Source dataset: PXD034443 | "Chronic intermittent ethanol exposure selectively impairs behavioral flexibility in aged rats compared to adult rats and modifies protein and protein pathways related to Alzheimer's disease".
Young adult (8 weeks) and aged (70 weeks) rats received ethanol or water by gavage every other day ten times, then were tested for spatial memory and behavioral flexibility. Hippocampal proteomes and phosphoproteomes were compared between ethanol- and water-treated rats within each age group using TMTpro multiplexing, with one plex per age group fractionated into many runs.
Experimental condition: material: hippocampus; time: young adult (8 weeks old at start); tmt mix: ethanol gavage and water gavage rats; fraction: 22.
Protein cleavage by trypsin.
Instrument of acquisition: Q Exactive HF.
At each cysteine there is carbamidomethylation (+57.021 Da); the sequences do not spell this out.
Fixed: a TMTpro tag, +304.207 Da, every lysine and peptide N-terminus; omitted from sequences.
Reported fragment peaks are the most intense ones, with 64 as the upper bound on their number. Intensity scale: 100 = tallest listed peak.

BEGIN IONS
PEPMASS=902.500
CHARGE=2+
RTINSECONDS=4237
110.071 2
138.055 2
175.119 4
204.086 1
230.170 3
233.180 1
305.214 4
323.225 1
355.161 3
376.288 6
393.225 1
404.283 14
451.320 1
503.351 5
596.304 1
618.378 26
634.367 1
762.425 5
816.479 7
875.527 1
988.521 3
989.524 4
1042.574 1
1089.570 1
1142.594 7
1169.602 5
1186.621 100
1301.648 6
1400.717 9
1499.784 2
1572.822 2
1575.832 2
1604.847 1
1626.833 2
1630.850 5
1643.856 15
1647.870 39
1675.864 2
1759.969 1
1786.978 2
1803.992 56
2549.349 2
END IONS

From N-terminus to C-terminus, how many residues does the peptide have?
A total of 13 residues.

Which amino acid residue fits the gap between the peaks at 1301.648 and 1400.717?
gap=99.069; residue=valine (V); residue mass=99.068

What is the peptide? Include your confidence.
{"VVDPTPEQLQAFR": "secure, 99%"}

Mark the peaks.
[(175.119, "y1"), (305.214, "intact tag"), (355.161, "PEQ internal"), (376.288, "a1"), (393.225, "y3"), (404.283, "b1"), (503.351, "b2"), (596.304, "PEQLQ internal"), (618.378, "b3"), (634.367, "y5"), (762.425, "y6"), (816.479, "b5"), (988.521, "y8"), (989.524, "y8 iso1"), (1042.574, "b7"), (1089.570, "y9"), (1169.602, "y10-NH3"), (1186.621, "y10"), (1301.648, "y11"), (1400.717, "y12"), (1803.992, "precursor")]

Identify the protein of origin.
RAF proto-oncogene serine/threonine-protein kinase (Raf1, P11345), residues 379 to 391.

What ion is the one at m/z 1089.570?
Identity of m/z 1089.570: y9 - the last 9 residues (TPEQLQAFR), charge 1+.

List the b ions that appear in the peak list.
b1, b2, b3, b5 and b7.